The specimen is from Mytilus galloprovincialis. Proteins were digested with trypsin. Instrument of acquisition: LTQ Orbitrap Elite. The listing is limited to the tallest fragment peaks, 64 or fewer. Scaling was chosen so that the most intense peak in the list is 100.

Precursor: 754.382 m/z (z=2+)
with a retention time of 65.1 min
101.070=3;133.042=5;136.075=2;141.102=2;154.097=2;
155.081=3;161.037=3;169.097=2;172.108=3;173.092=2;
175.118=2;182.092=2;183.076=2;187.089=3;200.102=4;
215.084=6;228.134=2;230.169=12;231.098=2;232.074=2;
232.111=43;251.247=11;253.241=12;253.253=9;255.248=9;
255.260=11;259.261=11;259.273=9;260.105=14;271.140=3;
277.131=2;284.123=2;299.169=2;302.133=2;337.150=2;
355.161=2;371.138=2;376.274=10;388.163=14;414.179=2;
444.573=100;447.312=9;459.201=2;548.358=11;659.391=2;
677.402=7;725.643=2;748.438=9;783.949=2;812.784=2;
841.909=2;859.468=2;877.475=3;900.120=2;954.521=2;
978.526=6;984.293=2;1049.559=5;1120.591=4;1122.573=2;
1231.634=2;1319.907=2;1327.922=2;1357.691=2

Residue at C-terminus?
Lysine, symbol K.

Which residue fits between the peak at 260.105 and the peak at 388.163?
The residue mass of glutamine (Q) is 128.059, which matches the gap of 128.058.

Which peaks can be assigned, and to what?
101.070  Imm-Q
133.042  a1
230.169  intact tag
232.111  a2
260.105  b2
271.140  internal QAA
284.123  internal ATE-H2O
299.169  internal VQA
302.133  internal ATE
371.138  b3-NH3
376.274  y1
388.163  b3
447.312  y2
459.201  b4
548.358  y3
659.391  y4-H2O
677.402  y4
748.438  y5
859.468  y6-H2O
877.475  y6
978.526  y7
1049.559  y8
1120.591  y9
1231.634  y10-NH3

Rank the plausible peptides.
C(cam)VQAATEAETAK(tmt) - 99%

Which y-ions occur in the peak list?
y1, y2, y3, y4, y5, y6, y7, y8 and y9.

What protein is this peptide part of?
NADH-ubiquinone oxidoreductase 75 kDa subunit, mitochondrial (MGAL_10B061494, A0A8B6H6W6), residues 804 to 815.